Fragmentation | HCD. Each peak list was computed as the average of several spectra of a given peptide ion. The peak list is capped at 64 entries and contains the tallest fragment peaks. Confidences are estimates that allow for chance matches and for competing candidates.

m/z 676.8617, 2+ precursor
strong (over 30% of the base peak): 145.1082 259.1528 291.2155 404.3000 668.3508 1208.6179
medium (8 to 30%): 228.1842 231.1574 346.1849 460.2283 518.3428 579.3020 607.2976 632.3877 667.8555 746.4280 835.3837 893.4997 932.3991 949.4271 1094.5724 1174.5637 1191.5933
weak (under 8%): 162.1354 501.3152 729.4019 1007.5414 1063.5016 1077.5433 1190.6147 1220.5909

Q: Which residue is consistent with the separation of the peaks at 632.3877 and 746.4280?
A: Between the peaks lies a gap of 114.0403, matching asparagine (N), for which the residue mass is 114.0429.

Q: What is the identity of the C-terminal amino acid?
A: Lysine [K].

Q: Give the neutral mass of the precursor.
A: From (m/z − 1.00728) × 2 we get 1351.709 Da.

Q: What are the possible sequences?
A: (itraq4)-NSNFNNNIK(itraq4)
Confidence: near certain, 99%

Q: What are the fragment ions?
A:
291.22 → y1
668.35 → prec-17(2+)
259.15 → b1
145.11 → tag ion
404.30 → y2
460.23 → b3
746.43 → y5
518.34 → y3
607.30 → b4
949.43 → b7
579.30 → a4
1094.57 → y8
632.39 → y4
893.50 → y6
835.38 → b6
667.86 → prec-18(2+)
932.40 → b7-17
231.16 → a1
346.18 → b2
1077.54 → y8-17
729.40 → y5-17
1007.54 → y7
501.32 → y3-17